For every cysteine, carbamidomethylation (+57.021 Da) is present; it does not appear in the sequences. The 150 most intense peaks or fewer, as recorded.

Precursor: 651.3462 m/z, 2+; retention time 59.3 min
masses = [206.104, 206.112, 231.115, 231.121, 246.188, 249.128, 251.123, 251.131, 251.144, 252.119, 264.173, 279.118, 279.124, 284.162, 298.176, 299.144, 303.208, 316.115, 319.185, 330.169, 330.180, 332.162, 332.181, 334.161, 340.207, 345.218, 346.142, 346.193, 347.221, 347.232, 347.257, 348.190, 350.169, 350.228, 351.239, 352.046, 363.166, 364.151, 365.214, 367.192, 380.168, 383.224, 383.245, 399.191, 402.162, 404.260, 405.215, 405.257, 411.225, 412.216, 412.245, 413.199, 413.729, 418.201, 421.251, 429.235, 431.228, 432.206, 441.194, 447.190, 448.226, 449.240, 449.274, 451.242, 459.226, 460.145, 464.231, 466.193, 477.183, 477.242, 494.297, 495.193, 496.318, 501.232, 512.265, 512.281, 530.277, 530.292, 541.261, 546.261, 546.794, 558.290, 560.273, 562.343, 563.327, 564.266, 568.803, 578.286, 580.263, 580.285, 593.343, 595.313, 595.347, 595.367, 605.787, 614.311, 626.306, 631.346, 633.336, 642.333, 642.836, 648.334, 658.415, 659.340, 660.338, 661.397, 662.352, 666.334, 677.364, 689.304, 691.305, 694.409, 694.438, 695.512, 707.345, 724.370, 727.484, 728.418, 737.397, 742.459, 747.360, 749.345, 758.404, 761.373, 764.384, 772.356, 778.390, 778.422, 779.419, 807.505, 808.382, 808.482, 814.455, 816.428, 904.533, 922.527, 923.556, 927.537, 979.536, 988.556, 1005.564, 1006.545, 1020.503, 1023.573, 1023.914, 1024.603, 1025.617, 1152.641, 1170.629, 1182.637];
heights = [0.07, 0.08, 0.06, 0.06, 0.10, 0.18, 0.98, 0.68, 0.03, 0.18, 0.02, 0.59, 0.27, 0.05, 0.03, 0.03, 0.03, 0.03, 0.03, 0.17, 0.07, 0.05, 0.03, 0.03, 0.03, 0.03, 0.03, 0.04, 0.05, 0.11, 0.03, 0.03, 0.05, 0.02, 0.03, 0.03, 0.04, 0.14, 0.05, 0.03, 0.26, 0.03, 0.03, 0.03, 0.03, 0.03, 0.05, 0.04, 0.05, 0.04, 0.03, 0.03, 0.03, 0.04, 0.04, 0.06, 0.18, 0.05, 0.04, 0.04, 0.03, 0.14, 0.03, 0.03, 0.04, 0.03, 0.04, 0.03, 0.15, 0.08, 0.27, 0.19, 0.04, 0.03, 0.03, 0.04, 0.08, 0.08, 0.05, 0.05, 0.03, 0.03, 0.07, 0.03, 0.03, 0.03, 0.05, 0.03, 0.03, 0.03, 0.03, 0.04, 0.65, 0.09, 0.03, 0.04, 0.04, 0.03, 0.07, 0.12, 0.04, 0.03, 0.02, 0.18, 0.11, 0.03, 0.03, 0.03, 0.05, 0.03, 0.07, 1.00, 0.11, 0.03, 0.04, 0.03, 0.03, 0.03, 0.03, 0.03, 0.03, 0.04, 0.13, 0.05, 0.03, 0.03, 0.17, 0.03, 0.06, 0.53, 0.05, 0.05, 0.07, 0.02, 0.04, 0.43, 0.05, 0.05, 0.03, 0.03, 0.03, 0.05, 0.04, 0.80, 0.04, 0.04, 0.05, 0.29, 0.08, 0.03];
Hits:
1. MFTDIVTFTVK: near certain, 99%
Precursor error: +3.2 ppm
Cleavages seen: 8 of 10
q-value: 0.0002
Neutral mass: 1300.678 Da
Fragment matches:
347.23 → y3
494.30 → y4
595.35 → y5
298.18 → y5++
694.41 → y6
807.51 → y7
404.26 → y7++
922.53 → y8
1023.57 → y9
512.28 → y9++
1170.63 → y10
279.12 → b2
380.17 → b3
495.19 → b4
707.35 → b6
808.38 → b7
904.53 → y8-H2O
1005.56 → y9-H2O
1006.55 → y9-NH3
1152.64 → y10-H2O
477.18 → b4-H2O
251.12 → a2
642.33 → parent-H2O++
330.17 → TDI internal
332.16 → TFT-H2O internal
346.14 → FTD-H2O internal
350.17 → TFT internal
364.15 → FTD internal
429.24 → TDIV internal
449.24 → VTFT internal
642.84 → parent-H2O++ 13C

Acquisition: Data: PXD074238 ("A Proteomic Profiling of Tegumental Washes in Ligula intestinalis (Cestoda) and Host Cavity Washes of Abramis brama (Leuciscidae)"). The study characterises the host–parasite interface between Ligula intestinalis plerocercoids and their fish host, the common bream. Proteomes of tegumental washes from the parasite surface and of body cavity washes from infected and uninfected bream were compared, with each sample run in duplicate. The sample: extract: PBS wash with protease inhibitors. Proteins were cut into peptides with trypsin. What were the spectra measured on? timsTOF Pro.